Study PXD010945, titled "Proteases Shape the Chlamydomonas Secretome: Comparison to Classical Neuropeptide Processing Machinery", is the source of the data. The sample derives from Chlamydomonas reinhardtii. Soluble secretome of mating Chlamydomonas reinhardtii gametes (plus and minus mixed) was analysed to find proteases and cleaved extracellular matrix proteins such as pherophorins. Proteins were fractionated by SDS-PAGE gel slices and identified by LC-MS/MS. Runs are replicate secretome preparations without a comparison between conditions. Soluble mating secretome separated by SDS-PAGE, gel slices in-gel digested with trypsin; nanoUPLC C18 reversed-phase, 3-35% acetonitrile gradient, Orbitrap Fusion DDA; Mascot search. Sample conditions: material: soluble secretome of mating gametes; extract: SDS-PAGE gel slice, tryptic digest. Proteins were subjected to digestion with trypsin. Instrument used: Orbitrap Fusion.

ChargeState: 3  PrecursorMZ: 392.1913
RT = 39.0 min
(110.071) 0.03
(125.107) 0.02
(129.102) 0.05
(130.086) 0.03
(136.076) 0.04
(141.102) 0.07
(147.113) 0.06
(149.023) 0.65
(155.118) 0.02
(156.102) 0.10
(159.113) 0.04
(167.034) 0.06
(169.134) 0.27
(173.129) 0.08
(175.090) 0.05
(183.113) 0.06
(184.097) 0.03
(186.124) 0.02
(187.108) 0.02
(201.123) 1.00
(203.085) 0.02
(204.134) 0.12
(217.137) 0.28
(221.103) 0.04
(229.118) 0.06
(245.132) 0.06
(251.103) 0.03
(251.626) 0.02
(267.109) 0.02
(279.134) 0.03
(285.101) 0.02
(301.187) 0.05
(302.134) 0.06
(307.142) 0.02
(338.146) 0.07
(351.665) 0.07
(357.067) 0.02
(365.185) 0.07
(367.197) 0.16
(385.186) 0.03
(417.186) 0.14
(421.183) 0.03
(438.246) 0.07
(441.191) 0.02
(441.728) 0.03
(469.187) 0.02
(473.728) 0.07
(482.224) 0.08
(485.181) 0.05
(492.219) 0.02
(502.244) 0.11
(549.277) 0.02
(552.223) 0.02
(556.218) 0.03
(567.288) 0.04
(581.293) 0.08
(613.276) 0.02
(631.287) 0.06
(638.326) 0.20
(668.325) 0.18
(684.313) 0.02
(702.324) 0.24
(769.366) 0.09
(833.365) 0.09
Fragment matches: 110.071 = H immonium, 129.102 = y1-18, 130.086 = y1-17, 147.113 = y1, 201.123 = a2, 229.118 = b2, 251.626 = y4(2+), 301.187 = y3-64, 307.142 = y5-18(2+), 338.146 = int. AEH, 351.665 = y6(2+), 365.185 = y3, 385.186 = y7-64(2+), 417.186 = y7(2+), 438.246 = y4-64, 441.728 = y8-64(2+), 469.187 = int. MAEH, 473.728 = y8(2+), 485.181 = int. AEHM[+15.9949], 502.244 = y4, 567.288 = y5-64, 613.276 = y5-18, 631.287 = y5, 638.326 = y6-64, 684.313 = y6-18, 702.324 = y6, 769.366 = y7-64, 833.365 = y7
Plausible peptides:
  DIIMAEHM[+15.9949]AK (0.99)
PTMs: oxidation on M8
Molecular formula: C49H83N13O16S2
Monoisotopic mass: 1173.5522 Da
Matched intensity: 49%
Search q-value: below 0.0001